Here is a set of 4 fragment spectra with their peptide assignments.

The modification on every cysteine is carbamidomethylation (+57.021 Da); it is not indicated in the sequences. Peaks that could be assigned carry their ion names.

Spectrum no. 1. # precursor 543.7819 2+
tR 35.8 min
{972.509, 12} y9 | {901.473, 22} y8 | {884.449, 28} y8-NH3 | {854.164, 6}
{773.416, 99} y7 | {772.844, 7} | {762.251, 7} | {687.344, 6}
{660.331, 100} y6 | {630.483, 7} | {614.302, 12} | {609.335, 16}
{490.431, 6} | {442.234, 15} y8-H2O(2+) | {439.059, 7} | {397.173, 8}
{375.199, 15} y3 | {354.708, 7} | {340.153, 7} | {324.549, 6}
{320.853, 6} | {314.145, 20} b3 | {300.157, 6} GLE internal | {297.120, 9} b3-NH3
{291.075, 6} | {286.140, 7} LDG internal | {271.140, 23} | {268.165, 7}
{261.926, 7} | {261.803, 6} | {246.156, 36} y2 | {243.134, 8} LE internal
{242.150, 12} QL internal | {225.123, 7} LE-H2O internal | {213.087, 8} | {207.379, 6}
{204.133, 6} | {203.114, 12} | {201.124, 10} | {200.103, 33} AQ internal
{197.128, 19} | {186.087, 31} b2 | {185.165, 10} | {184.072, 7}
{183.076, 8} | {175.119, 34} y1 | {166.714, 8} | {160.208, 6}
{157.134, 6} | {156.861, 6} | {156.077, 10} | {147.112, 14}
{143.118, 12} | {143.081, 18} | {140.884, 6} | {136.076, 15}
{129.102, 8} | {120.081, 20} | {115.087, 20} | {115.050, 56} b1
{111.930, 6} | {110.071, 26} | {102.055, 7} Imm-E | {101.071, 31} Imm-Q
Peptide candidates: {"(+43.01)-AAQLDGLEAR": 0.99}
Precursor mass error: +2.5 ppm
Taxon: Homo sapiens

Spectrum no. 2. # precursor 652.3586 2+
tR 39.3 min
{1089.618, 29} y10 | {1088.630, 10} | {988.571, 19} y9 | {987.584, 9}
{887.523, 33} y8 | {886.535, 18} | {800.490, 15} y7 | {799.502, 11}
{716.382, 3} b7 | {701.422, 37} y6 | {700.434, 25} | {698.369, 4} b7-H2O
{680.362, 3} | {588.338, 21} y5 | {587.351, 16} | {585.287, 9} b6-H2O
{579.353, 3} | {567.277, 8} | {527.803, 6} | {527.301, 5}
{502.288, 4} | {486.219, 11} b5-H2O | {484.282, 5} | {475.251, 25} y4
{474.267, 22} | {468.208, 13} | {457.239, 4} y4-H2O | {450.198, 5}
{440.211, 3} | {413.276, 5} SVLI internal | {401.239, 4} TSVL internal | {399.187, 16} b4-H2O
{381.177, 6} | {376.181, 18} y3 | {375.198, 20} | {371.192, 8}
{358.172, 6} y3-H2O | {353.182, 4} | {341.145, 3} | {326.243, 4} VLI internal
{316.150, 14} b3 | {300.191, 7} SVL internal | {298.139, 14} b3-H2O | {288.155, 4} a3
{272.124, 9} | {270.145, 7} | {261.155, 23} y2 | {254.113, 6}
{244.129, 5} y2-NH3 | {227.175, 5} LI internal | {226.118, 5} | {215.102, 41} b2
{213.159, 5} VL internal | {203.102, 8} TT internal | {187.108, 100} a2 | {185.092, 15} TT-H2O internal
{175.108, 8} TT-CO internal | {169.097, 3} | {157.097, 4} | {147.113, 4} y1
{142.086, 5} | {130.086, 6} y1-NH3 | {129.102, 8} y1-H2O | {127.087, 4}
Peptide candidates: {"DVTTSVLIVN(+0.98)NK": 0.98}
Precursor mass error: -0.3 ppm
Taxon: Homo sapiens

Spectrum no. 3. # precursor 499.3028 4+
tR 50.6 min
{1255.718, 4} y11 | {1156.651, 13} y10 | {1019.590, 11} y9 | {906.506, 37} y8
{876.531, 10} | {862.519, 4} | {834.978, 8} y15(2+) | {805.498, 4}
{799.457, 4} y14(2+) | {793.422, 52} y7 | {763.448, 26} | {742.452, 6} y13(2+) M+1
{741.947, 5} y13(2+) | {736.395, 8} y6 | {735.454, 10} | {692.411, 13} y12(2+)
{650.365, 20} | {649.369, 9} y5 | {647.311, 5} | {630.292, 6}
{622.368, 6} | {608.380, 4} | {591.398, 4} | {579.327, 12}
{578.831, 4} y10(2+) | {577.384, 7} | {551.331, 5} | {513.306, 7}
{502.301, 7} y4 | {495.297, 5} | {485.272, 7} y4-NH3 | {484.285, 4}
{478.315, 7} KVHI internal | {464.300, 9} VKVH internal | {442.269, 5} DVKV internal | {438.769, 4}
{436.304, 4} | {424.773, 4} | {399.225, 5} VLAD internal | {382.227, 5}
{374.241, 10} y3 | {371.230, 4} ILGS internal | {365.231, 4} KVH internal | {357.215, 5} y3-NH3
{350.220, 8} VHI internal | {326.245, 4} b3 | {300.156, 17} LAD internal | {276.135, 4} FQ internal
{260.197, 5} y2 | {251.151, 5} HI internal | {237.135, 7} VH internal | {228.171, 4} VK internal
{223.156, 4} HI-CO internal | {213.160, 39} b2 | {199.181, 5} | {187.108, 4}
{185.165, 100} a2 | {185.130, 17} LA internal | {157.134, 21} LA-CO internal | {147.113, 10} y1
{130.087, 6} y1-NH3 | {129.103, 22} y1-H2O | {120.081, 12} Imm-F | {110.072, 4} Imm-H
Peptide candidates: {"IVLADVKVHILGSFQNIK": 0.99}
Precursor mass error: +4.8 ppm
Taxon: Homo sapiens

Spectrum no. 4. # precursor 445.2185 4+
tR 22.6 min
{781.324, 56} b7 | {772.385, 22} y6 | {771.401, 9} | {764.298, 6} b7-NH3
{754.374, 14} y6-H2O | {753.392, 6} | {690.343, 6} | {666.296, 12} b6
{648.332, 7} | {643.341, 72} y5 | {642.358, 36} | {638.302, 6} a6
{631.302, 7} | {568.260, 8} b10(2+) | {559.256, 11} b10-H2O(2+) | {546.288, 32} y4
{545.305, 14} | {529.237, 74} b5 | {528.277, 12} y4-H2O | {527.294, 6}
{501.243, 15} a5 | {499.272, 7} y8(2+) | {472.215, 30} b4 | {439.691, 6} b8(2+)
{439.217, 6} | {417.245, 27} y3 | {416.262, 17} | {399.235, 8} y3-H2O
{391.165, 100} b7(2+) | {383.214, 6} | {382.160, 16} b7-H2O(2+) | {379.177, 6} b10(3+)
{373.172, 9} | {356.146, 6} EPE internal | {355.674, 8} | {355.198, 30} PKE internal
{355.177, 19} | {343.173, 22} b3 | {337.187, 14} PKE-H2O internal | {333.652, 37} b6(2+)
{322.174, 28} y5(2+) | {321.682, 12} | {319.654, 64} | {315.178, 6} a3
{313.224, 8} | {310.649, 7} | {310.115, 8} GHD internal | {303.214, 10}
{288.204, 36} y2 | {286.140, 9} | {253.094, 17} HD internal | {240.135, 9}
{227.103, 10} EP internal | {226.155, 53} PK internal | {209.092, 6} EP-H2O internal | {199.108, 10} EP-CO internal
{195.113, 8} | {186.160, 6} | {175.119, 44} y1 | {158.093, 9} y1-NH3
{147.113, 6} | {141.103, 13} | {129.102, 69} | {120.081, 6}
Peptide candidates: {"RGEEGHDPKEPEQ(+0.98)LR": 0.98}
Precursor mass error: +3.3 ppm
Taxon: Homo sapiens

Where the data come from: This sample is of Homo sapiens origin. Cleavage enzyme: trypsin. Spectra were acquired by HCD fragmentation.